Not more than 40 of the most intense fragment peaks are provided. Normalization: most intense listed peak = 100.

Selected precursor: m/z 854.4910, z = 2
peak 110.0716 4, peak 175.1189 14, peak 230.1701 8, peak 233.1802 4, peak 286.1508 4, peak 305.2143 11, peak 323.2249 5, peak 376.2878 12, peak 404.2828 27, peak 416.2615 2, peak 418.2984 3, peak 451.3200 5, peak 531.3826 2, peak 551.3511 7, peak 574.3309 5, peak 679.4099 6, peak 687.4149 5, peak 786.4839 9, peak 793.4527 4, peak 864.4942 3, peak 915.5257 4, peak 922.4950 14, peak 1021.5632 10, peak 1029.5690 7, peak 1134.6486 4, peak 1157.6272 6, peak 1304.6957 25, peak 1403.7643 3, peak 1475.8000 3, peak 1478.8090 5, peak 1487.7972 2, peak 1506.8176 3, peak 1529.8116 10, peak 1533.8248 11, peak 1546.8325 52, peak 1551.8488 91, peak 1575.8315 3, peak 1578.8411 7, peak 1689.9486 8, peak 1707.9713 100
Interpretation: [TMTpro]-VFQNEVLGTLQR 99%
Formula: C70[13C]7H127N19[15N]2O22
Calculated monoisotopic mass: 1706.9640 Da
Precursor error: +2.0 ppm
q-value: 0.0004
From protein: Translation initiation factor eIF2B subunit epsilon (EIF2B5, A0A9F2QZE3)
Protein positions: 537-548
Stretches of unproven order: G8-T9, L10-Q11
Identified fragments:
* 1707.97 = precursor
* 404.28 = b1
* 1304.70 = y11
* 922.50 = b5
* 175.12 = y1
* 376.29 = a1
* 305.21 = whole tag
* 1021.56 = b6
* 786.48 = y7
* 551.35 = b2
* 1029.57 = y9
* 1157.63 = y10
* 679.41 = b3
* 574.33 = y5
* 687.41 = y6
* 1134.65 = b7
* 793.45 = b4
* 915.53 = y8
* 286.15 = y2-NH3
* 416.26 = y3

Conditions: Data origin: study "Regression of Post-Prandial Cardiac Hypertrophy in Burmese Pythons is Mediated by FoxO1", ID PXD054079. Sample species: Python bivittatus. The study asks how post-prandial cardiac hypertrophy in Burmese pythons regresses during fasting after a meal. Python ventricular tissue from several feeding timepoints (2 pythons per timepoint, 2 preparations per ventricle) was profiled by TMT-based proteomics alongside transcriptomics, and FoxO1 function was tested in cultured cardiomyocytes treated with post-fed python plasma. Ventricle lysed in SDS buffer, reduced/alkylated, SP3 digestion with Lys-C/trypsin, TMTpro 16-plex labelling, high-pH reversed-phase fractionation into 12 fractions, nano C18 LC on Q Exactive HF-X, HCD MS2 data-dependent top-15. Sample details: material: heart ventricle tissue; mixed: pooled feeding timepoints (TMT multiplex). Proteolysis was carried out with trypsin. Measured on Q Exactive HF-X. The software merged each recognised isotope cluster into one peak at charge 1.